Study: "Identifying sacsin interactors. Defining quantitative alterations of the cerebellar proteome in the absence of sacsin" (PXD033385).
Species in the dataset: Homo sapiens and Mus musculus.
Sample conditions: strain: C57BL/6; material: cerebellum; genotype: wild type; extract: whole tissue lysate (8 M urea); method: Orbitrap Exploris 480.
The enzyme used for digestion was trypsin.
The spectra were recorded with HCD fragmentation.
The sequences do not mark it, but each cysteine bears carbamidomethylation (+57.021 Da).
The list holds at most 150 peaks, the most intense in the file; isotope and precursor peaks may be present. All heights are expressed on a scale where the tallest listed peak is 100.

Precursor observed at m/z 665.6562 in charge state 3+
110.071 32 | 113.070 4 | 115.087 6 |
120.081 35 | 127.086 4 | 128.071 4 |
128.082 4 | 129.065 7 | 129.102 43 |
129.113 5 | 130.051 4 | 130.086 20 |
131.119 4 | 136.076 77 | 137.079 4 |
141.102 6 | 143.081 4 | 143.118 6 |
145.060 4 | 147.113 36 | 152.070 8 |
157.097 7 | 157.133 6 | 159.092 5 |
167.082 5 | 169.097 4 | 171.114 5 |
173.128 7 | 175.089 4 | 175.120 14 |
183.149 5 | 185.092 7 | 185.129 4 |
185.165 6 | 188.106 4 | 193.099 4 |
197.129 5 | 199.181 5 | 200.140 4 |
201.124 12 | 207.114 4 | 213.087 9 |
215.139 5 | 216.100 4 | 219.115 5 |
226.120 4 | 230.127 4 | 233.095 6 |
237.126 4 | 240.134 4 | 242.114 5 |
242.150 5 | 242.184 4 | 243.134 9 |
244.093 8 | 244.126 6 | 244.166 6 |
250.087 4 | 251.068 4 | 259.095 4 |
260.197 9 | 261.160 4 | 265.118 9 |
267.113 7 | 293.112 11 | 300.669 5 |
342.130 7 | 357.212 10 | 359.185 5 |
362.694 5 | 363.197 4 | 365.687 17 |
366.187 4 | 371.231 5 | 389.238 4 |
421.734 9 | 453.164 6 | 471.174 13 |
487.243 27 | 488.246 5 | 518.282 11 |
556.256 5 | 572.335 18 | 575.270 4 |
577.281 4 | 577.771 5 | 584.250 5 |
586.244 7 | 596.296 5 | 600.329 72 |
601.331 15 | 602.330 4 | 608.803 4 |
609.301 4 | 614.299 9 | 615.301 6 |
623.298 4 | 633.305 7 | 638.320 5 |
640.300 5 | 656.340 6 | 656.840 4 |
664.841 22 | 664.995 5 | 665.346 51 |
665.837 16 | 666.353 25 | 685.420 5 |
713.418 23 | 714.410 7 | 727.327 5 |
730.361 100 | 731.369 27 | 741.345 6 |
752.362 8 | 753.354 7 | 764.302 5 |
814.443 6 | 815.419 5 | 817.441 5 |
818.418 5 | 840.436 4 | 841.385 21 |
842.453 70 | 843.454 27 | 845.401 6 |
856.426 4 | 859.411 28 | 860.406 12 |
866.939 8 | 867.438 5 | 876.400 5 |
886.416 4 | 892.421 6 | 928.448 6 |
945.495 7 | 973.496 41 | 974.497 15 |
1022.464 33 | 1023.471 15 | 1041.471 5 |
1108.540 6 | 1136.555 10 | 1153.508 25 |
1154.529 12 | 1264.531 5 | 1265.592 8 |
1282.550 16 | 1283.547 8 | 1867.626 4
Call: RAMQIIEMYEPDEELK (near certain)
Chemical formula: C86H139N21O29S2
Precursor error: -1.1 ppm
Matched intensity: 59%
Cleavages seen: 13 of 15
From protein: 1-phosphatidylinositol 4,5-bisphosphate phosphodiesterase (Plcb4, Q91UZ1)
Position in protein: 267-282
Taxon: Mus musculus
Neutral mass: 1993.947 Da
Stretches of unproven order: R1-M3
Peak identities: y1-H2O+ at 129.102, a1+ at 129.113, y1-NH3+ at 130.086, immonium Y at 136.076, immonium Y M+1 at 137.079, y1+ at 147.113, PD-CO internal at 185.092, PD internal at 213.087, IE-CO internal at 215.139, QI internal at 242.150, y2-H2O+ at 242.184, IE internal at 243.134, b4++ at 244.126, y2+ at 260.197, YE-CO internal at 265.118, YE internal at 293.112, b5++ at 300.669, EPD internal at 342.130, b6++ at 357.212, b3+ at 359.185, y6++ at 365.687, y6++ M+1 at 366.187, y3-H2O+ at 371.231, y3+ at 389.238, b7++ at 421.734, EPDE internal at 471.174, b4+ at 487.243, b4+ M+1 at 488.246, y4+ at 518.282, a5+ at 572.335, b5+ at 600.329, b5+ M+1 at 601.331, b5+ M+2 at 602.330, y5+ at 633.305, a6+ at 685.420, b6+ at 713.418, y6+ at 730.361, y6+ M+1 at 731.369, y7-H2O+ at 841.385, b7+ at 842.453, b7+ M+1 at 843.454, y7+ at 859.411, a8+ at 945.495, b8+ at 973.496, b8+ M+1 at 974.497, y8+ at 1022.464, y8+ M+1 at 1023.471, b9+ at 1136.555, y9+ at 1153.508, y10-H2O+ at 1264.531, b10+ at 1265.592, y10+ at 1282.550, y10+ M+1 at 1283.547